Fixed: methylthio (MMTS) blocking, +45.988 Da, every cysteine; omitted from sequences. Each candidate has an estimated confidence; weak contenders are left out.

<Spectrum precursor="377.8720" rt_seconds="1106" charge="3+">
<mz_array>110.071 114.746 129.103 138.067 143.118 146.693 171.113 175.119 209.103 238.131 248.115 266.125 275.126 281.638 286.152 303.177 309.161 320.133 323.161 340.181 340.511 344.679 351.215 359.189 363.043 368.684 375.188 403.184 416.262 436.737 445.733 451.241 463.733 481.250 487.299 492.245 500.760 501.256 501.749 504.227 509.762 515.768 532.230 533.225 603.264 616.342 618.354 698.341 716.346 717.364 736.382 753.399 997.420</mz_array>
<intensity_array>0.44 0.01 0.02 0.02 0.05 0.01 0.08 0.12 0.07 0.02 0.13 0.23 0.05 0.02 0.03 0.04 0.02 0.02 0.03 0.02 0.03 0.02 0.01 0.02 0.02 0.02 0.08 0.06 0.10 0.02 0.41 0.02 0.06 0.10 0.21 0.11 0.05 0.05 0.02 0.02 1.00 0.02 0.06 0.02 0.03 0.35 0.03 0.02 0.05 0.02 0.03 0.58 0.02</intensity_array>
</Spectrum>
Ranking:
1. LGAHHEALQR - 99%
PTMs: none; Intensity explained: 80%; Taxon: Rattus norvegicus; Residues the ladder does not order: none
Matched peaks:
- Imm-H, 110.07
- a2, 143.12
- b2, 171.11
- y1, 175.12
- int(AH), 209.10
- int(GAH), 266.13
- int(HH), 275.13
- y2-NH3, 286.15
- y2, 303.18
- b6^2+, 323.16
- int(GAHH), 403.18
- y3, 416.26
- y7^2+, 445.73
- y8^2+, 481.25
- y4, 487.30
- y9-H2O^2+, 500.76
- y9^2+, 509.76
- y5, 616.34
- b7-H2O, 698.34
- b7, 716.35
- y6, 753.40

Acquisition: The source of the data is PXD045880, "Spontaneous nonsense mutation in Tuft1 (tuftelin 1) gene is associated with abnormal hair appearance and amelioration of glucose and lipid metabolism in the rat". Sample from Rattus norvegicus. Conditions of this sample: strain: BXH6 recombinant inbred; material: liver; genotype: wild type. Protein cleavage by trypsin. Fragmentation by HCD; spectra measured on Orbitrap Exploris 480.